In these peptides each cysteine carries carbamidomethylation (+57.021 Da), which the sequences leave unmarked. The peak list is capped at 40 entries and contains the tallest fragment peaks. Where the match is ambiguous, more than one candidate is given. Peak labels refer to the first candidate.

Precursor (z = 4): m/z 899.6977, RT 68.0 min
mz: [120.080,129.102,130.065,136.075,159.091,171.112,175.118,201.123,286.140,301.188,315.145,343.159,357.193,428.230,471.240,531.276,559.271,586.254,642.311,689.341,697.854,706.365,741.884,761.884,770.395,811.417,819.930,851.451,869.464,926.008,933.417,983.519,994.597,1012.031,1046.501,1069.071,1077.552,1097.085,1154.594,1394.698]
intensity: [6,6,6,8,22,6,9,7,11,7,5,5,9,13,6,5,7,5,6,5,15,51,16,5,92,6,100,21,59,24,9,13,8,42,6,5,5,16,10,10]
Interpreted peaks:
y_1 +R	175.12
y_8	851.45
y_13^2	706.37
y_14^2 +A	741.88
y_15^2 +G	770.40
y_16^2 +V	819.93
y_17^2 +V	869.46
y_18^2 +L	926.01
y_19^2 +D	983.52
y_20^2 +G	1012.03
y_22^2 +GL	1097.09
y_23^2 +D	1154.59
b_2 +LG	171.11
b_3 +W	357.19
b_4 +A	428.23
b_5 +M	559.27
b_9	933.42
b_10 +L	1046.50
y_10-17	1077.55
y_13-17	1394.70
y_13-17^2	697.85
y_15-17^2	761.88
y_16-17^2	811.42
b_6-18	642.31
a_5	531.28
internal DGL	286.14
internal GWA	315.15
Imm-Y	136.08
Imm-W	159.09
Suggested sequence: LGWAMTSADLNQDGLGDLVVGAPGYSRPGHTQVGR [0.99]
Mods: none; Elemental formula: C155H243N47O50S; From protein: Phosphatidylinositol-glycan-specific phospholipase D (GPLD1, A0A6J2DMD4); Observed mass: 3594.762 Da

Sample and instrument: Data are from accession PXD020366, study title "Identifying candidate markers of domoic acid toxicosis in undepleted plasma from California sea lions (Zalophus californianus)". Source organism: Zalophus californianus. Re-analysis of undepleted plasma from California sea lions with or without chronic domoic acid toxicosis, to find candidate protein markers of the disease. 31 plasma samples (14 with toxicosis, 17 without) were analysed in randomized order by label-free shotgun proteomics, with a pooled sample as technical replicate. Recorded for this sample: material: plasma, undepleted. The peptides come from proteins digested with trypsin. Instrument = Orbitrap Fusion Lumos.